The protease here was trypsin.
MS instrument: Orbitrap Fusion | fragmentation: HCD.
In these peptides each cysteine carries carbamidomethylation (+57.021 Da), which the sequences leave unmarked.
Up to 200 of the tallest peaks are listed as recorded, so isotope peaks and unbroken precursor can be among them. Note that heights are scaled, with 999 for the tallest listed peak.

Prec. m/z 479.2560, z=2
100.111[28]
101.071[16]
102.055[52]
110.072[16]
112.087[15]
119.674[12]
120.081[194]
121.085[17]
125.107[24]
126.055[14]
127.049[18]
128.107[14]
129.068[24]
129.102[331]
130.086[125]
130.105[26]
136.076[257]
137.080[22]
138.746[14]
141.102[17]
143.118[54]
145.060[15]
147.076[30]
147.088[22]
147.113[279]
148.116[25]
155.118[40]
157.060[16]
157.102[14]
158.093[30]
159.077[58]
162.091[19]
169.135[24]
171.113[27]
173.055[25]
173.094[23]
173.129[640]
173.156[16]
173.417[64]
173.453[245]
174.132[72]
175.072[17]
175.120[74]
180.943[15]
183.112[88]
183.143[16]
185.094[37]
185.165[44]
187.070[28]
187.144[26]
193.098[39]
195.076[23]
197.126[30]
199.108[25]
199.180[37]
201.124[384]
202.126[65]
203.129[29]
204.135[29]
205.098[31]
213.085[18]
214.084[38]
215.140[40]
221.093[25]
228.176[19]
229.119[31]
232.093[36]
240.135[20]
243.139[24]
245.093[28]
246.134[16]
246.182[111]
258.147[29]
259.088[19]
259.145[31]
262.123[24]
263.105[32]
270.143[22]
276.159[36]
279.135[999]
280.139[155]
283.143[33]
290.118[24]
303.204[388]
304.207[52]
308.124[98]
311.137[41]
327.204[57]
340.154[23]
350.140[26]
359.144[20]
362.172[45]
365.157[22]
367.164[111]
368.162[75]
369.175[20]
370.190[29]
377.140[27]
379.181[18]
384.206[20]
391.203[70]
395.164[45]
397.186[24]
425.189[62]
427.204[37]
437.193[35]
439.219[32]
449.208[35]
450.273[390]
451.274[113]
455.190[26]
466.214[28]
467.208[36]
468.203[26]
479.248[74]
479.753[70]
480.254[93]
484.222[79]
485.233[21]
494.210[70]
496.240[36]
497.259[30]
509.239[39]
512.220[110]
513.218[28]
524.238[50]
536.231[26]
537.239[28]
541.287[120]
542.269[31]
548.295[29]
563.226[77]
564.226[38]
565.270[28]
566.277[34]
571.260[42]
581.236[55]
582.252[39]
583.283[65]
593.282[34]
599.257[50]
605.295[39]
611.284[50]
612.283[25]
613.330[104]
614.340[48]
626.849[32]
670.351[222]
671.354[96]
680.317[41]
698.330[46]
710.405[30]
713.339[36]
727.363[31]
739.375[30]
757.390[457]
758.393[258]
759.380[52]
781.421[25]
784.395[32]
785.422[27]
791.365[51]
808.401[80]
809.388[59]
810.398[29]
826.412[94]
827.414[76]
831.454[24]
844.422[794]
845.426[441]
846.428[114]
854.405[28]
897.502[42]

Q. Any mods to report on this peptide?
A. No reportable modification.

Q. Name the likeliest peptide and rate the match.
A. ISSGYFGVK
Certainty: 99%

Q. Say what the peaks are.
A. 844.422 (y8+), 173.129 (a2+), 757.390 (y7+), 845.426 (y8+ isotope), 450.273 (y4+), 303.204 (y3+), 201.124 (b2+), 129.102 (y1-H2O+), 147.113 (y1+), 758.393 (y7+ isotope), 136.076 (immonium Y), 670.351 (y6+), 120.081 (immonium F), 130.086 (y1-NH3+), 846.428 (y8+ 2nd isotope), 451.274 (y4+ isotope), 246.182 (y2+), 613.330 (y5+), 308.124 (internal-SGY), 671.354 (y6+ isotope), 826.412 (y8-H2O+), 183.112 (b2-H2O+), 827.414 (y8-H2O+ isotope), 368.162 (internal-GYF), 202.126 (b2+ isotope), 304.207 (y3+ isotope), 311.137 (internal-YF), 193.098 (internal-GY-CO), 214.084 (internal-SSG-H2O), 232.093 (internal-SSG), 283.143 (internal-YF-CO), 205.098 (internal-FG), 739.375 (y7-H2O+), 147.076 (internal-SS-CO), 370.190 (y7-H2O++), 130.105 (y1-H2O+ isotope), 455.190 (internal-SGYF), 148.116 (y1+ isotope), 221.093 (internal-GY), 270.143 (b3-H2O+), 137.080 (immonium Y isotope), 127.049 (internal-SG-H2O), 175.072 (internal-SS), 121.085 (immonium F isotope), 157.060 (internal-SS-H2O), 145.060 (internal-SG)

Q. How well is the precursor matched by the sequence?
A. The computed m/z is 479.2556; the error is therefore +0.7 ppm.